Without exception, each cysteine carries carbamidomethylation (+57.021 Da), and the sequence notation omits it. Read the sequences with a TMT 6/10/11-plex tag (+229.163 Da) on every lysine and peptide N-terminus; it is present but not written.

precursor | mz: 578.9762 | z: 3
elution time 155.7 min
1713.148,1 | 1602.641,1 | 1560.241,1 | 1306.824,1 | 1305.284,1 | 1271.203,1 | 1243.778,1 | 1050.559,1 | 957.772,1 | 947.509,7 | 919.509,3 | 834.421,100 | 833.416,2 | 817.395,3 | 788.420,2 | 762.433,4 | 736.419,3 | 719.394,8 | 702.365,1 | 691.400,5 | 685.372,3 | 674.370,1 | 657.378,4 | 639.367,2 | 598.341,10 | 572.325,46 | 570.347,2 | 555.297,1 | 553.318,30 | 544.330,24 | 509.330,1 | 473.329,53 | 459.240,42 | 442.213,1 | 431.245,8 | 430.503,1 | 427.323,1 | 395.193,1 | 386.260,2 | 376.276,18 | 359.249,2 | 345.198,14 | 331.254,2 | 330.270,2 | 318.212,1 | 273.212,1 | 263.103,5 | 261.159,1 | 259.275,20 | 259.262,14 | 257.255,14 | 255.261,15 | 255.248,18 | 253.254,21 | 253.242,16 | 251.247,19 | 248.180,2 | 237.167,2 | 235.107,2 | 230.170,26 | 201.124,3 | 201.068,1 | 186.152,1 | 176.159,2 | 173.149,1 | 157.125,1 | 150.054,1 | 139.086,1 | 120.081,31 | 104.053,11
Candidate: DNLFDLMSN(-nh3)PK (75%)
Precursor neutral mass: 1733.907 Da
Peak labels:
m/z 834.421: b5
m/z 473.329: y2
m/z 572.325: b3
m/z 459.240: b2
m/z 120.081: imm(F)
m/z 553.318: y3-NH3
m/z 230.170: intact tag
m/z 544.330: a3
m/z 376.276: y1
m/z 345.198: b1
m/z 104.053: imm(M)
m/z 719.394: b4
m/z 431.245: a2
m/z 947.509: b6
m/z 263.103: internal-FD
m/z 691.400: a4
m/z 657.378: y4
m/z 817.395: b5-NH3
m/z 919.509: a6
m/z 237.167: y2++
m/z 570.347: y3
m/z 359.249: y1-NH3
m/z 788.420: y5
m/z 235.107: internal-FD-CO
m/z 639.367: y4-H2O
m/z 702.365: b4-NH3
m/z 261.159: internal-LF
m/z 555.297: b3-NH3
m/z 442.213: b2-NH3

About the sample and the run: In terms of species, the sample is from Mytilus galloprovincialis. Peptides were produced with trypsin as the protease. Instrument: LTQ Orbitrap Elite.